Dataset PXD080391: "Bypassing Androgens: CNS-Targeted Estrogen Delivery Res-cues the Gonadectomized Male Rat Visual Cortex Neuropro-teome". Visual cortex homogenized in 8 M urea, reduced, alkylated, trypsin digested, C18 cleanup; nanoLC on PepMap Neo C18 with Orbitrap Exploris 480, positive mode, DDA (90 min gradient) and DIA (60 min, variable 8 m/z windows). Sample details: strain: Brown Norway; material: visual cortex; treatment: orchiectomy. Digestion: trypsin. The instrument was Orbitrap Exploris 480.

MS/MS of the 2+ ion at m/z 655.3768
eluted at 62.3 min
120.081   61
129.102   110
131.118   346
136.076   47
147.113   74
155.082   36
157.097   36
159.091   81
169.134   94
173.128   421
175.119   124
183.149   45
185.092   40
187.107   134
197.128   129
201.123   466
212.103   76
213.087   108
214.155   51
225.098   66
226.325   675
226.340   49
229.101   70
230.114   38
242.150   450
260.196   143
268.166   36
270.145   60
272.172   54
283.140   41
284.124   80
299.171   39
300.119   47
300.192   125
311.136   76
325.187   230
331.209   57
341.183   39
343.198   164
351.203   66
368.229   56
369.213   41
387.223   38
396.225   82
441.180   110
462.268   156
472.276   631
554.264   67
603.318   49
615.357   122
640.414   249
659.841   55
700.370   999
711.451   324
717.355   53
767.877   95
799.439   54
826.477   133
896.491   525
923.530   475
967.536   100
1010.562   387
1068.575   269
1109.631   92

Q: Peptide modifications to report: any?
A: No reportable modification.

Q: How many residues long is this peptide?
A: 13 amino acid residues.

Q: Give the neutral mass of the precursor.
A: Take the m/z, subtract 1.00728, multiply what remains by 2, and you get 1308.739 Da.

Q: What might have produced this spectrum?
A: SLVSPDAPLVGVR (prob. 99%)

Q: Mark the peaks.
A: a(2) = 173.128, y(1) = 175.119, b(2) = 201.123, int(PDA) = 284.124, int(SPD) = 300.119, b(3) = 300.192, y(3) = 331.209, b(4)-H2O = 369.213, b(4) = 387.223, y(9)^2 = 462.268, y(6) = 640.414, y(7) = 711.451, y(8) = 826.477, y(9) = 923.530, y(10) = 1010.562, y(11) = 1109.631